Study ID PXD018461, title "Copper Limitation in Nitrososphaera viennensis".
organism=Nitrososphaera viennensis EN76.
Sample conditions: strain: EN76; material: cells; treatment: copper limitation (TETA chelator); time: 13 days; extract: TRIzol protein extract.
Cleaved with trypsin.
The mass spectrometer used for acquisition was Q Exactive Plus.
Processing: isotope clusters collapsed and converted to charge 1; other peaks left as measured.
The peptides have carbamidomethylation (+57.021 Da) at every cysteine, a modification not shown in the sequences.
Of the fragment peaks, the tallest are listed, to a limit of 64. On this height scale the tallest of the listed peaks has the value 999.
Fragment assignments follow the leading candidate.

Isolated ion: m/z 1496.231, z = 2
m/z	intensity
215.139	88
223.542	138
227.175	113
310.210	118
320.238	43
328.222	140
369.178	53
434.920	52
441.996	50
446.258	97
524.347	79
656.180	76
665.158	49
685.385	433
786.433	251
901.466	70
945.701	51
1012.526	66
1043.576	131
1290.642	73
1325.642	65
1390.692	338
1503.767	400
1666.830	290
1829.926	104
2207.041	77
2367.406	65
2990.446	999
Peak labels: 446.258 is y4; 685.385 is y7; 1043.576 is y10; 1390.692 is y13; 1503.767 is y14; 1666.830 is y15; 1829.926 is y16; 227.175 is b2; 328.222 is b3; 786.433 is b7; 901.466 is b8; 1325.642 is b11; 310.210 is b3-H2O; 524.347 is b5-H2O; 215.139 is int(LT); 369.178 is int(PAAE)
Ranking:
  ILTLTDEDNFYYLTMDKETPAAEVAK: 0.90
Explained intensity: 61%
Cleavages seen: 11 of 25
Precursor neutral mass: 2990.447 Da
Order not fixed by the main ion series: L4-E7, N9-F10, T14-D16, K17-T19, P20-A22, E23-K26